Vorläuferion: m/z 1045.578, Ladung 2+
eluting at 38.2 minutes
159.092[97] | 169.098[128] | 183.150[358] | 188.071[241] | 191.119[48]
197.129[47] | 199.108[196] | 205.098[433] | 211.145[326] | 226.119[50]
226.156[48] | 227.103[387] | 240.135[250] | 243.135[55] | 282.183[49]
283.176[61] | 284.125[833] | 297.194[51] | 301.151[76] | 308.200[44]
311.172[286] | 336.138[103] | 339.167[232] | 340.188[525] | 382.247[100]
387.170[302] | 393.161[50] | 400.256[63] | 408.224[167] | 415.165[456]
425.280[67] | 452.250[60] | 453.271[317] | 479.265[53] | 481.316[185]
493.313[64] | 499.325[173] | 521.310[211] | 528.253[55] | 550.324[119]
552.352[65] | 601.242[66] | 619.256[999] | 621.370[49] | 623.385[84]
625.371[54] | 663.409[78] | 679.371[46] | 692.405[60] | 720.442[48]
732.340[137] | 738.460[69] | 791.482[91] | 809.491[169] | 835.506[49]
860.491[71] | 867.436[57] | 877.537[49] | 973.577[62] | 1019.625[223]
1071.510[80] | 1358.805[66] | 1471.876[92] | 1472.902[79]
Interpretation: ALKSVPAAAPIPIELPEGMW, probability 99%
PTMs: none | Elemental formula: C98H156N22O26S | Calculated monoisotopic mass: 2089.1282 Da | Backbone bonds with an ion: 10 of 19 | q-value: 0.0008 | Species: Nitrospira moscoviensis | Observed mass: 2089.141 Da | Cleavage: one end was not made by the enzyme | Order not fixed by the main ion series: A1-S4, P6-A8, P10-I11, P12-E14, P16-E17
Ion assignments: y5 at 619.256, PEG internal at 284.125, PIE internal at 340.188, PEGM internal at 415.165, y1 at 205.098, IPIE internal at 453.271, PAAA internal at 311.172, PAA internal at 240.135, b11 at 1019.625, PAAAPI internal at 521.310, b5-H2O at 481.316, b5 at 499.325, b9 at 809.491, PAAAP internal at 408.224, y6 at 732.340, PIPIE internal at 550.324, y2 at 336.138, b4-H2O at 382.247, imm(W) at 159.092, b9-H2O at 791.482, y9 at 1071.510, PIPIEL internal at 663.409, b8 at 738.460, y5-H2O at 601.242, b14 at 1358.805, b4 at 400.256, y3 at 393.161, API internal at 282.183, b8-H2O at 720.442, PIELPE internal at 679.371, PIP internal at 308.200

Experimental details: The sample derives from Nitrospira moscoviensis. Recorded for this sample: strain: M-1; genome: NZ_CP011801.1; material: cells; medium: NOB mineral salts medium with nitrite; setting: membrane bioreactor, steady state; extract: membrane protein fraction (DDM solubilised). Digestion: chymotrypsin. Spectra were acquired on Q Exactive.